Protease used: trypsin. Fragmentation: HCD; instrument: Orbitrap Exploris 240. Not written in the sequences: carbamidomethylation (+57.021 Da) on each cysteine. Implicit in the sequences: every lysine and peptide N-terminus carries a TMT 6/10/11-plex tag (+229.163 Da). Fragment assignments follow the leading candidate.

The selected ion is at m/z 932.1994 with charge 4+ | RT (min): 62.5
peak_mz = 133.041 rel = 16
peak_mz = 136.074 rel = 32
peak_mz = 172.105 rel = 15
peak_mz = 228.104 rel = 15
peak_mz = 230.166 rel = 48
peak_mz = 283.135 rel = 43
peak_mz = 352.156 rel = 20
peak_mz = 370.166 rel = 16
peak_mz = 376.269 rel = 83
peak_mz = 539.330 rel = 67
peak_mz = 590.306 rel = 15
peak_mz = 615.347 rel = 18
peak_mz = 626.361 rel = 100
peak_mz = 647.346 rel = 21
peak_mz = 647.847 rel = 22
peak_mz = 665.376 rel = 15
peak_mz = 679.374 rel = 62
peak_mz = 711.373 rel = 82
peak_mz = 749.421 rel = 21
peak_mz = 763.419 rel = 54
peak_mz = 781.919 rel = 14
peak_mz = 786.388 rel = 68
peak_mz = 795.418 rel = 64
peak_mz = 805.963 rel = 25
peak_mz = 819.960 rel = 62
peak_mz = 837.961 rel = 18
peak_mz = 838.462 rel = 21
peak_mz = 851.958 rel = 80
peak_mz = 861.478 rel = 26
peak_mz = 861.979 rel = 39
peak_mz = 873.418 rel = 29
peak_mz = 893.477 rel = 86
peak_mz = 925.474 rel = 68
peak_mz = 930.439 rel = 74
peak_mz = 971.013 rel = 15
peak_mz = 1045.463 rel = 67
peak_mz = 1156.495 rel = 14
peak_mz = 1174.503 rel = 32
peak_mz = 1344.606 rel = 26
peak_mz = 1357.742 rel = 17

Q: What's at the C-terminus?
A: Residue: lysine (K).

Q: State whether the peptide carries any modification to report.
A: Yes, as follows: oxidation on M1 and oxidation on M12.

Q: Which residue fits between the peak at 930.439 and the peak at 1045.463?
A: Delta = 115.024; match: aspartate (D) (residue mass 115.027).

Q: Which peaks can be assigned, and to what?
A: y1 +K = 376.269; y2 +Y = 539.330; y3 +S = 626.361; y4 +C = 786.388; y5 +S = 873.418; y6 +G = 930.439; y7 +D = 1045.463; y8 +E = 1174.503; y10 +GL = 1344.606; b3 +M(+15.99)NV = 590.306; b7++ = 647.346; b8++ +Q = 711.373; b10++ +PA = 795.418; b11++ +I = 851.958; b12++ +M(+15.99) = 925.474; y8-H2O = 1156.495; b8-CH4SO = 1357.742; internal-PGQ = 283.135; internal-PGQS = 370.166; imm C(cam) = 133.041; imm Y = 136.074; intact tag = 230.166; b7++ iso1 = 647.847

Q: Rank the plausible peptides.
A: M(+15.99)NVCVSKQPAIM(+15.99)PGQSYGLEDGSCSYK
Reliability: very strong